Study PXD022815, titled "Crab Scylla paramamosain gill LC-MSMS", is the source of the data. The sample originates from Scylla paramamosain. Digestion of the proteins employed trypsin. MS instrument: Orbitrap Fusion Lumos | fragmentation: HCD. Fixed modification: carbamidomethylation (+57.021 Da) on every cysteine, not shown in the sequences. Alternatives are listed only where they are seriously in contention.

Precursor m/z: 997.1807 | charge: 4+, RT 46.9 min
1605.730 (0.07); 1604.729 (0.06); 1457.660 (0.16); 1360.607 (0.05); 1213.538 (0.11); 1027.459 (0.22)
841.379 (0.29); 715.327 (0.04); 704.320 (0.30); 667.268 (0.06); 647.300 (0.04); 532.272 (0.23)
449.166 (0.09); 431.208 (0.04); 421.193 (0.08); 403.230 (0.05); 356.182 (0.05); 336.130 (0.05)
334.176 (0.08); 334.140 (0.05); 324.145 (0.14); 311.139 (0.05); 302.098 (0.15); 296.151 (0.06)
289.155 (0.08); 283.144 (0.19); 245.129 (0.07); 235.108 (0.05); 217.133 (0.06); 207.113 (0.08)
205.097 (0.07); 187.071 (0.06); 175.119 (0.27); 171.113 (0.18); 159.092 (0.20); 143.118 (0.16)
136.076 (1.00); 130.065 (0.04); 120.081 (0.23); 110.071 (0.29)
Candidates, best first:
* VAYFGEDVGM(ox)NSHHVHWHM(ox)DFPFWWHGDEIDR, probability 90%
Mods: oxidation on M10 and oxidation on M19
Molecular formula: C183H237N49O50S2
Mass error: -0.3 ppm
Bonds covered: 13 of 31
From protein: Tyrosinase copper-binding domain-containing protein (O3P69_004987, A0AAW0UCQ1)
Protein's organism: Scylla paramamosain
Measured neutral mass: 3984.694 Da
Order not shown by the fragments: V1-A2, F4-D20, I30-D31
Identified fragments: 110.07 -> Imm-H; 120.08 -> Imm-F; 136.08 -> Imm-Y; 143.12 -> a2; 159.09 -> Imm-W; 171.11 -> b2; 175.12 -> y1; 187.07 -> int GE; 205.10 -> int FG; 207.11 -> int AY-CO; 217.13 -> int FP-CO; 235.11 -> int AY; 245.13 -> int FP; 283.14 -> int YF-CO; 296.15 -> int HW-CO; 302.10 -> int GED; 311.14 -> int YF; 324.15 -> int HW; 334.14 -> int FGE; 334.18 -> b3; 403.23 -> y3; 421.19 -> y7^2; 431.21 -> int PFW; 449.17 -> int FGED; 532.27 -> y4; 647.30 -> y5; 704.32 -> y6; 841.38 -> y7; 1027.46 -> y8; 1213.54 -> y9; 1360.61 -> y10; 1457.66 -> y11; 1604.73 -> y12; 1605.73 -> y12 iso1